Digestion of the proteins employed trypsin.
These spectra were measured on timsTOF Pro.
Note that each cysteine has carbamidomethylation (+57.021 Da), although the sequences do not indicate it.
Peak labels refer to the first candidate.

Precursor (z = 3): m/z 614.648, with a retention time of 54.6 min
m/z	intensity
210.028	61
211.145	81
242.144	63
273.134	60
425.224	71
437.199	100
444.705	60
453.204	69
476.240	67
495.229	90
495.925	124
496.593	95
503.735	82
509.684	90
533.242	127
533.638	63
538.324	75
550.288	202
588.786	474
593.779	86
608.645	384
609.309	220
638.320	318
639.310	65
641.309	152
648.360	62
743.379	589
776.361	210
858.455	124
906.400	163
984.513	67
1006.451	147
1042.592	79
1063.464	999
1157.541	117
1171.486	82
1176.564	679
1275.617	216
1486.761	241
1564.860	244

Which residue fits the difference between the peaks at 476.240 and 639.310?
They sit 163.070 apart, and that matches tyrosine (Y) (residue mass 163.063).

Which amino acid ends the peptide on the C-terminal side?
Arginine, R.

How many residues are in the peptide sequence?
Number of residues: 16.

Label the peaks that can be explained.
| m/z | ion |
|---|---|
| 476.24 | y4 |
| 639.31 | y5 +Y |
| 776.36 | y6 +H |
| 453.20 | y7 2+ +E |
| 1006.45 | y8 +T |
| 503.74 | y8 2+ |
| 1063.46 | y9 +G |
| 1176.56 | y10 +I |
| 588.79 | y10 2+ |
| 1275.62 | y11 +V |
| 638.32 | y11 2+ |
| 743.38 | y13 2+ +PL |
| 495.93 | y13 3+ |
| 242.14 | b2 +QL |
| 495.23 | y8-NH3 2+ |
| 437.20 | b4-NH3 |
| 550.29 | b5-NH3 |
| 648.36 | b6-H2O |
| 608.65 | parent-H2O 3+ |

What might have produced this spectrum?
#1 QLDPLVIGTEHYETAR: near certain, 99%